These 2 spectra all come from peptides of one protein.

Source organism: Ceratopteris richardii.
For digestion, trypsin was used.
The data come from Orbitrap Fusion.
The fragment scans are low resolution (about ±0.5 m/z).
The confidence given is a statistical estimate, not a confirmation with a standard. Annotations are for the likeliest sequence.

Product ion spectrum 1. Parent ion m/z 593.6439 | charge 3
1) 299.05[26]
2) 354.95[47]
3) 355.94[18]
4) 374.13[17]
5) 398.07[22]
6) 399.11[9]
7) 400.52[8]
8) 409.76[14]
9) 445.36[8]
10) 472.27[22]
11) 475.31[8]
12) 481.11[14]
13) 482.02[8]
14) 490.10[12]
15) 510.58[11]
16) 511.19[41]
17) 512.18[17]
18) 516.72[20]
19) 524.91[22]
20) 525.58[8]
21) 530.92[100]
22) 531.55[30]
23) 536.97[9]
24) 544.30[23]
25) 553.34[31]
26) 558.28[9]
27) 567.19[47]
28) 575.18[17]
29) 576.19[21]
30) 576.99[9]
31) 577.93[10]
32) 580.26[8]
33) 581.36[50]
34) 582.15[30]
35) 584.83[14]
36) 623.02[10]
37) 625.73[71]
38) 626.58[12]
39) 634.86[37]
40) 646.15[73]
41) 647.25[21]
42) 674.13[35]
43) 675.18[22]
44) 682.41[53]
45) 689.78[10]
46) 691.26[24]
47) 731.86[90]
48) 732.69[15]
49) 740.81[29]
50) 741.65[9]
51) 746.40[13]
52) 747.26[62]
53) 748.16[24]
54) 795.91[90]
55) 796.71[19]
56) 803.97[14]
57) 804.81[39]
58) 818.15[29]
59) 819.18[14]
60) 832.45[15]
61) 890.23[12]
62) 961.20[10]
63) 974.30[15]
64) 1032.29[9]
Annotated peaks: 299.05 (b3), 374.13 (y7^2+), 398.07 (b4), 400.52 (y8-H2O^2+), 409.76 (y8^2+), 481.11 (b9^2+), 490.10 (y4), 511.19 (b5), 512.18 (b5 iso1), 516.72 (b10^2+), 553.34 (y11^2+), 558.28 (b11-H2O^2+), 567.19 (b11^2+), 634.86 (y12^2+), 646.15 (y6), 647.25 (y6 iso1), 674.13 (b6), 691.26 (y13^2+), 740.81 (y14^2+), 747.26 (y7), 748.16 (y7 iso1), 804.81 (y15^2+), 890.23 (b8), 1032.29 (b10)
Putative peptide: GIQVLYDTAATGVDLDK
Assignment confidence: secure, 99%

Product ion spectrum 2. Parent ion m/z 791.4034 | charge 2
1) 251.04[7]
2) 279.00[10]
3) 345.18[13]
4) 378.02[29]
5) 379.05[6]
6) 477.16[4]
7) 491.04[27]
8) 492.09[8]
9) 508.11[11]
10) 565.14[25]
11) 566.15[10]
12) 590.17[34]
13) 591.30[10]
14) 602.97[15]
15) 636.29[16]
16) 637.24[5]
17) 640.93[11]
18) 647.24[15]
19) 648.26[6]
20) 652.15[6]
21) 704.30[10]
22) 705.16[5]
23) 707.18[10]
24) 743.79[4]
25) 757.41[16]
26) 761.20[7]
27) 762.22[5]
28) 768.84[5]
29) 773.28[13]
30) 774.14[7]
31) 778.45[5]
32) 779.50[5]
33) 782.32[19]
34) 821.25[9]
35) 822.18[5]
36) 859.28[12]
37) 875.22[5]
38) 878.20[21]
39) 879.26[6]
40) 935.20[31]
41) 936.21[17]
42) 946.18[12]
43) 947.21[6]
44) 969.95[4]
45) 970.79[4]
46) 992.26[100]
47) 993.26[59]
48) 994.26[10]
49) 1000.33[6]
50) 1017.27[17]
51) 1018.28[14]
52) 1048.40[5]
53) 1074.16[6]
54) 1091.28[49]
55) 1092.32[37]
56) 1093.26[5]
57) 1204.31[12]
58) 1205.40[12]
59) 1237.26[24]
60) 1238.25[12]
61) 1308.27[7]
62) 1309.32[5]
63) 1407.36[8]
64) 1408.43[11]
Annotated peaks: 251.04 (a2), 279.00 (b2), 345.18 (y3), 378.02 (b3), 379.05 (b3 iso1), 491.04 (b4), 492.09 (b4 iso1), 508.11 (y4), 565.14 (y5), 566.15 (y5 iso1), 590.17 (b5), 591.30 (b5 iso1), 602.97 (y13^2+), 636.29 (y6), 637.24 (y6 iso1), 647.24 (b6), 648.26 (b6 iso1), 652.15 (y14^2+), 704.30 (b7), 705.16 (b7 iso1), 707.18 (y7), 761.20 (b8), 782.32 (prec-H2O^2+), 821.25 (y8), 822.18 (y8 iso1), 875.22 (b9), 878.20 (y9), 879.26 (y9 iso1), 935.20 (y10), 936.21 (y10 iso1), 946.18 (b10), 947.21 (b10 iso1), 992.26 (y11), 993.26 (y11 iso1), 1000.33 (b11-NH3), 1017.27 (b11), 1018.28 (b11 iso1), 1091.28 (y12), 1092.32 (y12 iso1), 1204.31 (y13), 1237.26 (b13), 1238.25 (b13 iso1), 1308.27 (b14), 1309.32 (b14 iso1), 1407.36 (b15)
Putative peptide: DYVIVGGGNAAGYAVR
Assignment confidence: secure, 99%

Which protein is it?
monodehydroascorbate reductase (NADH) (KP509_35G042000, A0A8T2QGE2).

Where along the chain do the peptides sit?
DYVIVGGGNAAGYAVR (63-78), GIQVLYDTAATGVDLDK (144-160).

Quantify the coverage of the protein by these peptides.
Covered residues: 33/495 (7%).